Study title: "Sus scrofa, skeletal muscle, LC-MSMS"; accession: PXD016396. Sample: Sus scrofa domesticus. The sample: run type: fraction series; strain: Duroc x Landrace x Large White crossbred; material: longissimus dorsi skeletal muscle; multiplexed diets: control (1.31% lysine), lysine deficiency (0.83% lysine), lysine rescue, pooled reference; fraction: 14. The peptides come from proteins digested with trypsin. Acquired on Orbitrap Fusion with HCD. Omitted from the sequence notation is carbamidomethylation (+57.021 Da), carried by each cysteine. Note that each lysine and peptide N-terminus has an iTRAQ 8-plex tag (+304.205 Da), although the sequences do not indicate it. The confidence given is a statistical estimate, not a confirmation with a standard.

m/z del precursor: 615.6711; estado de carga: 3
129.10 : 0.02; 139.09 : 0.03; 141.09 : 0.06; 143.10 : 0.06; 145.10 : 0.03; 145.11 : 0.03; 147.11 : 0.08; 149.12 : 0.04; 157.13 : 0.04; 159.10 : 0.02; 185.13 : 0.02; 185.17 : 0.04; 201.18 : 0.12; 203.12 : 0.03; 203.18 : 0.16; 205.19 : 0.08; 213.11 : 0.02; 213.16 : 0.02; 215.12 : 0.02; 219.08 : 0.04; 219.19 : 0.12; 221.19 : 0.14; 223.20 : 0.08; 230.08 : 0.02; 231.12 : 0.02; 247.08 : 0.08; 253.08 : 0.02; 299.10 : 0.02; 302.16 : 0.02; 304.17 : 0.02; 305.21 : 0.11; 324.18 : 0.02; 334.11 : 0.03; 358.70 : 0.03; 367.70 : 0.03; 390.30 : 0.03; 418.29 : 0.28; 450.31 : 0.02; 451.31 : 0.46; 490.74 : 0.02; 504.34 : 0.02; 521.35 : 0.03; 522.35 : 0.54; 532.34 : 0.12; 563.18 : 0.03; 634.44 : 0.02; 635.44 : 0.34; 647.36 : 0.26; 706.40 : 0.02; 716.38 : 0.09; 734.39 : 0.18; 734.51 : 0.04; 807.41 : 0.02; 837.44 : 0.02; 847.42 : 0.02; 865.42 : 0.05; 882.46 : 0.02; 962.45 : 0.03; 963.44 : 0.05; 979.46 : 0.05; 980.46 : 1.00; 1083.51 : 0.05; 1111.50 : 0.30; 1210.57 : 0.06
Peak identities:
y1: 451.31
y2: 522.35
y3: 635.44
y4: 734.51
b1: 418.29
b2: 532.34
b3: 647.36
b4: 734.39
b5: 865.42
b6: 980.46
b7: 1111.50
b8: 1210.57
b4-H2O: 716.38
b5-H2O: 847.42
b6-H2O: 962.45
b6-NH3: 963.44
a1: 390.30
a2: 504.34
a4: 706.40
a5: 837.44
a7: 1083.51
int(VL-CO): 185.17
int(VL): 213.16
int(SM): 219.08
int(ND): 230.08
int(MD): 247.08
int(DSM): 334.11
Interpretation: LNDSMDMVLAK (99%)
Calculated mass: 1843.9997 Da | Mass error: -4.5 ppm | Measured neutral mass: 1843.991 Da